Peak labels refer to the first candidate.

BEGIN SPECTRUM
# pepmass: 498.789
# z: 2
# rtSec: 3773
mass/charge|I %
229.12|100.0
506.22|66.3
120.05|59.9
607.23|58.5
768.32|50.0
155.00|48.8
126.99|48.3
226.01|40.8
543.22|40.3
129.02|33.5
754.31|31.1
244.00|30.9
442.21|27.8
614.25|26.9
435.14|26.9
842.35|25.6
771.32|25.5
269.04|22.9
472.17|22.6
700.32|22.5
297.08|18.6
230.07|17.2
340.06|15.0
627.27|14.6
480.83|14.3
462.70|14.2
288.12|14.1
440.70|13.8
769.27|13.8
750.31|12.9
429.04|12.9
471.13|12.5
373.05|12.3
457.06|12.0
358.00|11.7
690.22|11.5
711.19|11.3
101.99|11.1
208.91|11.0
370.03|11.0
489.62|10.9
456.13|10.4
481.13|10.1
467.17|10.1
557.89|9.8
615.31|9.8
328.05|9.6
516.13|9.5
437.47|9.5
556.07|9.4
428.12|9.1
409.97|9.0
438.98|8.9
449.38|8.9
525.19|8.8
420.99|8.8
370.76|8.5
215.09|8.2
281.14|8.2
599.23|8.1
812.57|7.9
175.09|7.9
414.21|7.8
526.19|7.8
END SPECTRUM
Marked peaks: 229.12: y2 +PI; 358.00: y3 +E; 471.13: y4 +I; 599.23: y5 +K; 700.32: y6 +T; 771.32: y7 +A; 842.35: y8 +A; 155.00: b2 +GP; 226.01: b3 +A; 297.08: b4 +A; 526.19: b6 +TK; 768.32: b8 +IE; 340.06: y3-18; 754.31: y7-17; 750.31: b8-18; 126.99: a2; 269.04: a4; 489.62: parent-18^2; 769.27: b8 isotope
Call: GPAATKIEPI - near certain
Modified residues: none
Chemical formula: C45H77N11O14
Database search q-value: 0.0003
Species: Cupriavidus necator
Order not fixed by the main ion series: G1-P2, P9-I10

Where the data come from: Organism of origin: Cupriavidus necator H16. Cupriavidus necator was grown in bioreactors on different H2:CO2 gas ratios (1:1, 3:1, 8:1) to study single cell protein and PHB production. Cell pellets were sampled on days 0, 1 and 7 for label-free proteomics to compare protein expression across gas ratios and time. Cell lysis and trypsin digestion by pressure cycling; nanoLC 240 min on Ultimate 3000 with Orbitrap Fusion Lumos, data-dependent OT-IT acquisition; label-free quantification in Proteome Discoverer. Sample conditions: strain: H16 (ATCC 17699); material: cell pellet; medium: defined minimal medium DSM 55 modified. The peptides come from proteins digested with trypsin. The mass spectrometer was Orbitrap Fusion Lumos. Fragments were measured at unit resolution, so match them within 0.5 m/z.